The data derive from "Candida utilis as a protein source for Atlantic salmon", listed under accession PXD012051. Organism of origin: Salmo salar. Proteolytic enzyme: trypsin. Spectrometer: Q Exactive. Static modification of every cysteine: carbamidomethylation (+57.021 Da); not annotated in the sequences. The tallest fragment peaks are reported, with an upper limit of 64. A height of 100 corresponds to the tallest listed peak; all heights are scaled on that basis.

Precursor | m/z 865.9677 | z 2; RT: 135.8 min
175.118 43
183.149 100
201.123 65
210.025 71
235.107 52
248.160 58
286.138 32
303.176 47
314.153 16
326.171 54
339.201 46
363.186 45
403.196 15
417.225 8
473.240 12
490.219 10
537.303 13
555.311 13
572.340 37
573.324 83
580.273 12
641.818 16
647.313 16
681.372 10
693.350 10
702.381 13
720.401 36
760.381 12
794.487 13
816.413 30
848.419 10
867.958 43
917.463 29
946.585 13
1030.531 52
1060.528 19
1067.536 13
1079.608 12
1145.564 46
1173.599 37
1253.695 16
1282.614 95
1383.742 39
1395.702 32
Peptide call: YALPIINWLTQDQR, 99%
PTMs: none
Elemental formula: C80H123N21O22
Calculated monoisotopic mass: 1729.9152 Da
Matched intensity: 18%
From protein: Complement C5 isoform X1 (c5, A0A1S3PRG9)
Residues: 1281-1294
Species: Salmo salar
Precursor neutral mass: 1729.921 Da
Peptide ends: one end was not made by the enzyme
Residues the ladder does not order: Y1-A2, P4-I5, N7-W8, T10-D12
Fragment matches:
| m/z | ion |
|---|---|
| 235.107 | b2+ |
| 303.176 | y2+ |
| 175.118 | y1+ |
| 1383.742 | y11+ |
| 1173.599 | y9+ |
| 1060.528 | y8+ |
| 647.313 | y5+ |
| 760.381 | y6+ |